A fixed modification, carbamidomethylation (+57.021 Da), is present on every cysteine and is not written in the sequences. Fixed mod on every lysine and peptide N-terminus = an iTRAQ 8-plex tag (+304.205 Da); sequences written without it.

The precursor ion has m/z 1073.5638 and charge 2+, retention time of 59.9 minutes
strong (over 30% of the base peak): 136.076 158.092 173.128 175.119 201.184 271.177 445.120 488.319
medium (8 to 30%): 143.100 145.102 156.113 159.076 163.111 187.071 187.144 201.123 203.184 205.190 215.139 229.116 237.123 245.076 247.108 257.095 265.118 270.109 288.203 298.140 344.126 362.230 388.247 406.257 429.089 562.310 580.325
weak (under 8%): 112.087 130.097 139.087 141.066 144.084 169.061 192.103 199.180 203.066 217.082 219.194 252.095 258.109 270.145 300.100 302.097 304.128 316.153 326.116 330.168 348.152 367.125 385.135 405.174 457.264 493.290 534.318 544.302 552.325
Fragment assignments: 112.087 [immonium R-NH3]; 136.076 [immonium Y]; 158.092 [y1-NH3]; 175.119 [y1]; 271.177 [y2-NH3]; 288.203 [y2]; 298.140 [internal LDS-H2O]; 302.097 [internal DEG]; 316.153 [internal LDS]; 330.168 [internal TLD]; 406.257 [b1]; 488.319 [y4]; 493.290 [b2]; 552.325 [a3]; 562.310 [b3-H2O]; 580.325 [b3]
Assignment: TSSIADEGTYTLDSILR (strong, 90%)
Bond coverage: 6 of 16
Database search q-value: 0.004
Protein: Unconventional myosin-Va (Myo5a, Q9QYF3)
Location: 1623-1639
Neutral mass: 2145.113 Da
Order not shown by the fragments: I4-D13, S14-I15

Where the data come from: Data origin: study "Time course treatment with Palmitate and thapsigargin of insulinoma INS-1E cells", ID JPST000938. In terms of species, the sample is from Rattus rattus. Digest: trypsin. Acquired on LTQ Orbitrap Velos with HCD.